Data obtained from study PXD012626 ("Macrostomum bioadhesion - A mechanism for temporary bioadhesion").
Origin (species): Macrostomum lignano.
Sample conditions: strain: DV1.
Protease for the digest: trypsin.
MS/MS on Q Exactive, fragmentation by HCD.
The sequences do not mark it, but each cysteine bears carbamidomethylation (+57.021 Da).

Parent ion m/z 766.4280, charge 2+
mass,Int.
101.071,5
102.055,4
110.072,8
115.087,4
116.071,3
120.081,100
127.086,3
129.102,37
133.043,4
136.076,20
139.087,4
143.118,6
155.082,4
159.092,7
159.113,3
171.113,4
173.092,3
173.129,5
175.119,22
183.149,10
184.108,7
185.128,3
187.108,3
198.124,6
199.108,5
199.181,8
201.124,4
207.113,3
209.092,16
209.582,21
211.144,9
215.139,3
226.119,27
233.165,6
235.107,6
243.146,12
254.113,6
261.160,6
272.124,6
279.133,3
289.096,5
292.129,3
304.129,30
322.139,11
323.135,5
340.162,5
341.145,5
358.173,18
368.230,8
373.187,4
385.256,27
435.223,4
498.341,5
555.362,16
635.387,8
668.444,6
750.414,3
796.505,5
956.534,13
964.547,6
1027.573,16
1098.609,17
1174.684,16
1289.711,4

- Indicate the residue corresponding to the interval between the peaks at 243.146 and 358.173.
  A gap of 115.027 fits aspartate (D), residue mass 115.027.

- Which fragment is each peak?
  120.081 immonium F | 175.119 y1 | 226.119 b2-NH3 | 243.146 b2 | 340.162 b3-H2O | 341.145 b3-NH3 | 358.173 b3 | 635.387 y5 | 750.414 y6 | 964.547 y8 | 1174.684 y10 | 1289.711 y11

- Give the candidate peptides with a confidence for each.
  #1 NKDPITLDFLSIR | 99%

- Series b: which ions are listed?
  b2 and b3.

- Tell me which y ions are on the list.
  y1, y5, y6, y8, y10 and y11.

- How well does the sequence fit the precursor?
  Compared with the calculated m/z (766.4276), the error amounts to +0.6 ppm.